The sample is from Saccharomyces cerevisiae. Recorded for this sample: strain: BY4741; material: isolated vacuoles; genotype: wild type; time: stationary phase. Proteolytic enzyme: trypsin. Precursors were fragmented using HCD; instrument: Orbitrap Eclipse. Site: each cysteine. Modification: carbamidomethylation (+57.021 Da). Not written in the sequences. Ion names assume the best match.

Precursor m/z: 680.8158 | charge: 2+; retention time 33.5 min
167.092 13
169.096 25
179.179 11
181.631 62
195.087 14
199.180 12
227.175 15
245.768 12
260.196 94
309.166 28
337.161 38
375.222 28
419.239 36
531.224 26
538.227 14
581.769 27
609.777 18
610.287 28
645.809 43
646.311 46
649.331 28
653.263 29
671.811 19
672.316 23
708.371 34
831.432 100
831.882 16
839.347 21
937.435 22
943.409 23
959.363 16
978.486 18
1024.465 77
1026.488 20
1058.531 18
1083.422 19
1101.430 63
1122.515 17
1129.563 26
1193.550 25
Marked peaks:
mz,ion
167.092,int. GH-CO
195.087,int. GH
260.196,y(2)
309.166,a(4)
337.161,b(4)
375.222,y(3)
538.227,b(6)
609.777,y(10) 2+
653.263,b(7)
671.811,parent-H2O 2+
672.316,parent-H2O 2+ isotope
708.371,y(5)
839.347,b(8)
937.435,y(7)
1024.465,y(8)
1083.422,b(10)-H2O
1101.430,b(10)
Suggested sequence: AAGHSNDWFDLK - confident
Modifications: none; Molecular formula: C61H85N17O19; Monoisotopic mass: 1359.6208 Da; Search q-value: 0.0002; Source protein: Iron transport multicopper oxidase FET5 (FET5, P43561); Species: Saccharomyces cerevisiae; Termini: one end was not made by the enzyme